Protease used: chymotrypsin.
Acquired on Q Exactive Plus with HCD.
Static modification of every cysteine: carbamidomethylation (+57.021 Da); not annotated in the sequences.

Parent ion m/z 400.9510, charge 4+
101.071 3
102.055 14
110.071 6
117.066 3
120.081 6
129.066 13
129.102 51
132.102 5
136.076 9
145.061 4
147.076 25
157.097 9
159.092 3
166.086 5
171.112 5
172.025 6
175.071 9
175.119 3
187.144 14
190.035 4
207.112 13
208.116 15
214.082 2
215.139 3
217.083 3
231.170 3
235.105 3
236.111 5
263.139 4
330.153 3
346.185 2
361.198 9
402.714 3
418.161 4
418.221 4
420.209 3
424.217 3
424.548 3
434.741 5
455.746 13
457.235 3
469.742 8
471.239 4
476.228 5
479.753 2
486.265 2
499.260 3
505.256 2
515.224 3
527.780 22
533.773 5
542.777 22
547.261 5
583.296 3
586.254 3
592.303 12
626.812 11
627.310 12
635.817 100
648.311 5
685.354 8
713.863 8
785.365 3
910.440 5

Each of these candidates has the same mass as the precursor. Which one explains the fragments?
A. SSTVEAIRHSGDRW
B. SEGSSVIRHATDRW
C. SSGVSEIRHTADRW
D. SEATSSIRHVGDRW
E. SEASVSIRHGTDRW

C: SSGVSEIRHTADRW.

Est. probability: 99%
Peak identities:
* 102.055 = immonium E
* 110.071 = immonium H
* 117.066 = internal SG-CO
* 129.102 = internal GV-CO
* 145.061 = internal SG
* 147.076 = a2
* 157.097 = internal GV
* 159.092 = immonium W
* 175.071 = b2
* 214.082 = b3-H2O
* 217.083 = internal SE
* 361.198 = y2
* 424.217 = y10³⁺
* 424.548 = y10³⁺ 13C
* 457.235 = y11³⁺
* 471.239 = y7²⁺
* 476.228 = y3
* 486.265 = internal SEIR
* 505.256 = y13³⁺
* 527.780 = y8²⁺
* 547.261 = y4
* 583.296 = y9-H2O²⁺
* 592.303 = y9²⁺
* 626.812 = y10-H2O²⁺
* 627.310 = y10-NH3²⁺
* 635.817 = y10²⁺
* 648.311 = y5
* 685.354 = y11²⁺
* 713.863 = y12²⁺
* 785.365 = y6